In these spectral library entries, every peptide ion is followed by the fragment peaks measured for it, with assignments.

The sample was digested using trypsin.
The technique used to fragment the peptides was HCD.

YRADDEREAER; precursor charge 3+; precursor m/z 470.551
mass=1391.186, height=7; mass=730.386, height=7; mass=621.263, height=53 "b5"
mass=615.282, height=11 "y10-NH3^2+"; mass=549.272, height=7; mass=506.242, height=10 "b4"
mass=462.210, height=9; mass=461.229, height=8; mass=453.242, height=8
mass=452.714, height=10 "y7^2+"; mass=452.262, height=7; mass=442.249, height=8
mass=395.196, height=100 "y6^2+"; mass=386.190, height=10 "y6-H2O^2+"; mass=381.186, height=6
mass=375.197, height=8 "y3"; mass=358.151, height=20; mass=330.673, height=11 "y5^2+"
mass=302.190, height=33; mass=301.187, height=22; mass=280.500, height=6
mass=244.165, height=8; mass=234.144, height=7; mass=226.119, height=8
mass=216.572, height=5; mass=209.273, height=6; mass=204.537, height=6
mass=178.254, height=9; mass=175.118, height=25 "y1"; mass=167.601, height=6
mass=148.374, height=13; mass=148.364, height=20; mass=148.352, height=44
mass=148.342, height=11; mass=148.332, height=6; mass=147.112, height=17
mass=140.048, height=5; mass=136.075, height=6 "Imm-Y"; mass=130.086, height=8
mass=129.102, height=17; mass=110.071, height=6; mass=106.510, height=4
Conf.: 98%

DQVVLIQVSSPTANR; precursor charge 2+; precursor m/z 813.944
mass=1563.709, height=8; mass=1400.633, height=11; mass=1372.700, height=9
mass=1371.645, height=17; mass=1359.703, height=9; mass=1284.754, height=33
mass=1187.658, height=12; mass=1185.676, height=69 "y11"; mass=1153.572, height=11
mass=1072.587, height=65 "y10"; mass=959.501, height=100 "y9"; mass=942.471, height=18 "y9-NH3"
mass=831.440, height=41 "y8"; mass=797.422, height=11; mass=796.495, height=15
mass=732.372, height=78 "y7"; mass=668.406, height=20 "b6"; mass=651.413, height=9
mass=645.338, height=36 "y6"; mass=636.326, height=7; mass=588.376, height=16
mass=569.321, height=10; mass=558.306, height=26 "y5"; mass=557.286, height=7
mass=556.323, height=9; mass=555.335, height=63; mass=538.323, height=17
mass=537.327, height=9; mass=527.349, height=19; mass=510.300, height=12
mass=471.958, height=7; mass=471.227, height=6; mass=456.245, height=19
mass=443.232, height=9; mass=442.244, height=67; mass=424.260, height=17
mass=414.254, height=7; mass=411.220, height=7; mass=411.019, height=6
mass=395.162, height=6; mass=372.179, height=7; mass=357.184, height=12
mass=343.164, height=97 "b3"; mass=329.183, height=13; mass=261.157, height=12
mass=260.196, height=9; mass=259.094, height=10; mass=244.093, height=96 "b2"
mass=243.135, height=14; mass=228.133, height=11; mass=227.175, height=16
mass=226.122, height=6; mass=215.138, height=21; mass=199.181, height=15
mass=178.253, height=9; mass=175.119, height=13 "y1"; mass=171.113, height=7
mass=169.097, height=6; mass=147.112, height=7; mass=136.075, height=9
mass=133.061, height=6; mass=129.102, height=12
Conf.: 99%

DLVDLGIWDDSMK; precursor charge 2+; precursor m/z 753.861
mass=1279.621, height=15; mass=1278.601, height=19 "y11"; mass=1179.541, height=67 "y10"
mass=1162.522, height=6 "y10-NH3"; mass=1161.532, height=4 "y10-H2O"; mass=1066.534, height=3
mass=1064.513, height=34 "y9"; mass=1054.592, height=3; mass=989.547, height=4
mass=951.429, height=95 "y8"; mass=897.006, height=4; mass=894.407, height=20 "y7"
mass=839.974, height=3; mass=830.471, height=5; mass=781.324, height=62 "y6"
mass=735.378, height=3; mass=725.384, height=7; mass=696.384, height=4
mass=695.925, height=4; mass=660.374, height=4; mass=641.299, height=5
mass=640.306, height=5; mass=639.373, height=9; mass=613.321, height=9 "b6"
mass=596.238, height=5; mass=595.245, height=21 "y5"; mass=585.317, height=4
mass=556.300, height=4 "b5"; mass=528.302, height=5 "a5"; mass=514.246, height=6
mass=513.355, height=6; mass=511.268, height=4; mass=504.173, height=4 "WDDS internal"
mass=480.216, height=22 "y4"; mass=457.231, height=4; mass=444.224, height=5
mass=443.215, height=30 "b4"; mass=425.199, height=3 "b4-H2O"; mass=417.147, height=4
mass=399.219, height=5; mass=396.247, height=4; mass=385.213, height=4 "VDLG internal"
mass=365.187, height=15 "y3"; mass=356.192, height=3; mass=344.148, height=11
mass=328.188, height=22 "b3"; mass=302.107, height=2; mass=297.178, height=5
mass=294.181, height=3; mass=286.139, height=9 "DLG internal"; mass=283.166, height=5
mass=278.153, height=4 "y2"; mass=229.118, height=96 "b2"; mass=215.104, height=7 "VD internal"
mass=201.123, height=100 "a2"; mass=185.163, height=3; mass=183.114, height=4
mass=178.268, height=3; mass=178.239, height=5; mass=175.118, height=3
mass=159.092, height=5 "Imm-W"; mass=147.112, height=5 "y1"; mass=131.053, height=2
mass=129.101, height=4
Conf.: 99%

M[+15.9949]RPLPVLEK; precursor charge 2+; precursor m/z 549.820
mass=952.532, height=24 "b8"; mass=889.514, height=8; mass=888.535, height=15 "b8-CH4SO"
mass=872.401, height=10; mass=860.535, height=6; mass=823.489, height=27 "b7"
mass=821.417, height=8; mass=795.499, height=14 "y7"; mass=759.489, height=15 "b7-CH4SO"
mass=725.358, height=11; mass=710.405, height=40 "b6"; mass=693.305, height=15
mass=682.413, height=7 "a6"; mass=646.403, height=14 "b6-CH4SO"; mass=585.362, height=8 "y5"
mass=532.241, height=31; mass=517.824, height=100 "prec-CH4SO^2+"; mass=514.287, height=7 "b4"
mass=504.313, height=9; mass=431.195, height=8; mass=421.207, height=6
mass=413.179, height=6; mass=403.193, height=14; mass=389.240, height=15 "y3"
mass=385.179, height=17; mass=360.155, height=9; mass=350.172, height=23
mass=332.161, height=13; mass=306.171, height=13 "b5^2+"; mass=302.136, height=24
mass=284.125, height=19; mass=276.155, height=21 "y2"; mass=266.113, height=7
mass=262.150, height=7; mass=258.145, height=21 "y2-H2O"; mass=249.123, height=34
mass=240.134, height=8; mass=231.095, height=10; mass=223.119, height=6
mass=221.129, height=17; mass=216.096, height=7; mass=213.087, height=14
mass=201.087, height=8; mass=199.180, height=8; mass=183.076, height=7
mass=178.261, height=6; mass=178.247, height=7; mass=175.118, height=11
mass=173.092, height=7; mass=148.370, height=9; mass=148.366, height=9
mass=148.360, height=37; mass=148.348, height=12; mass=148.338, height=13
mass=147.112, height=39 "y1"; mass=145.097, height=6; mass=136.075, height=12
mass=130.086, height=15 "y1-NH3"; mass=129.102, height=24 "y1-H2O"; mass=120.080, height=23
mass=110.071, height=8; mass=102.055, height=7 "Imm-E"; mass=86.096, height=25 "Imm-L/I"
mass=84.080, height=7 "Imm-K-NH3"
Conf.: 99%